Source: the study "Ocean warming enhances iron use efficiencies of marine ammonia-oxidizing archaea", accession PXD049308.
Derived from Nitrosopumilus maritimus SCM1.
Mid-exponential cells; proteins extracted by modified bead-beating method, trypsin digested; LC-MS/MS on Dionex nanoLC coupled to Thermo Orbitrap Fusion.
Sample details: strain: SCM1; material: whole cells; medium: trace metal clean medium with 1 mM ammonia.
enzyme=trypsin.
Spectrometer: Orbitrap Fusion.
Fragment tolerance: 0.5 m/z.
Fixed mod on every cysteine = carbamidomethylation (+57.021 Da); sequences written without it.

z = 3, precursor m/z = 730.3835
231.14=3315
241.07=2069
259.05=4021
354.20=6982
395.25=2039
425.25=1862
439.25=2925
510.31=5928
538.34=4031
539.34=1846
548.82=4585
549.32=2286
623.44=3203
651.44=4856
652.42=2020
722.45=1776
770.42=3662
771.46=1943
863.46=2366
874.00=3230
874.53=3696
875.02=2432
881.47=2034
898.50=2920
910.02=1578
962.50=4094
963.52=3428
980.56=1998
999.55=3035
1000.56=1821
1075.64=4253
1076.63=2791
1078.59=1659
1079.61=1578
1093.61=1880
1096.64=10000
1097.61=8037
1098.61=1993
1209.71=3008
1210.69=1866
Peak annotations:
395.25: y3
510.31: y4
623.44: y5
770.42: y6
898.50: y7
999.55: y8
1096.64: y9
548.82: y9++
1209.71: y10
874.00: y15++
259.05: b2
881.47: b8
980.56: b9
1093.61: b10
1078.59: y9-H2O
241.07: b2-H2O
354.20: b3-H2O
425.25: b4-H2O
863.46: b8-H2O
1075.64: b10-H2O
538.34: b10-H2O++
231.14: a2
962.50: b17-H2O++ or b9-H2O
771.46: y6 13C
1000.56: y8 13C
1076.63: b10-H2O 13C
1097.61: y9 13C
1210.69: y10 13C
Suggested sequence: EELAPGHFVLPTQFLDFTK
Confidence: confident
Alternative assignments: -
Mods: none | Calculated mass: 2188.1205 Da | Error: +3.7 ppm | Intensity explained: 76% | Cleavages seen: 11 of 18 | Stretches of unproven order: L3-A4, P5-F8, F17-K19